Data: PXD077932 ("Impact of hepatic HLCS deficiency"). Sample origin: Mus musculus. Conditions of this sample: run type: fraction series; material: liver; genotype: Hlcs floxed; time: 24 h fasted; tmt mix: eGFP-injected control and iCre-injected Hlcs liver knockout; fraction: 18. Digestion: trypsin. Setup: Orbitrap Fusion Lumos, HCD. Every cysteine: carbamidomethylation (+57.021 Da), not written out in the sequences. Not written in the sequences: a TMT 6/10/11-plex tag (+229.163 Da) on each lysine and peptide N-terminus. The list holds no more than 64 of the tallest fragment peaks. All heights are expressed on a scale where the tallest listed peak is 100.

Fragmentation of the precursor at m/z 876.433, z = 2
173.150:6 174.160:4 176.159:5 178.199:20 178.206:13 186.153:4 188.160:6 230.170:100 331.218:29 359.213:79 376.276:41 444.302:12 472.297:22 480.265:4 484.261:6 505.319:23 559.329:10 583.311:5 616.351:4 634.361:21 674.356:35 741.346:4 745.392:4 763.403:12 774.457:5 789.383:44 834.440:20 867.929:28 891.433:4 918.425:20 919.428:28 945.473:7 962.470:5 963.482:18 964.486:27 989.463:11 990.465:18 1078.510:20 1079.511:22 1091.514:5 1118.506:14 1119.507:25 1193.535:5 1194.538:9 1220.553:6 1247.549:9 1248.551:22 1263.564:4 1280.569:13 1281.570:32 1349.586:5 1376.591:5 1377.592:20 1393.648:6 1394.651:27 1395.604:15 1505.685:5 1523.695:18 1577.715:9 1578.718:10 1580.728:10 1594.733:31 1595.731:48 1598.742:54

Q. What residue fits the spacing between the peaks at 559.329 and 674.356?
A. For a gap of 115.027, the match is aspartate (D), with residue mass 115.027.

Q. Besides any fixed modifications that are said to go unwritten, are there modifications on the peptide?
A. No, there is none to report.

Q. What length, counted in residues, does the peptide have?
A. 11 residues in total.

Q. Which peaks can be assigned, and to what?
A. 376.276 y1, 505.319 y2, 634.361 y3, 763.403 y4, 834.440 y5, 963.482 y6, 1078.510 y7, 1193.535 y8, 1280.569 y9, 1393.648 y10, 359.213 b1, 472.297 b2, 559.329 b3, 674.356 b4, 789.383 b5, 918.425 b6, 989.463 b7, 1118.506 b8, 1247.549 b9, 1376.591 b10, 616.351 y3-H2O, 745.392 y4-H2O, 945.473 y6-H2O, 331.218 a1, 444.302 a2, 230.170 cleaved tag, 1079.511 y7 13C

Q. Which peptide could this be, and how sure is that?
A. EISDDEAEEEK (very high)

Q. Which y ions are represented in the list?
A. y1, y2, y3, y4, y5, y6, y7, y8, y9 and y10.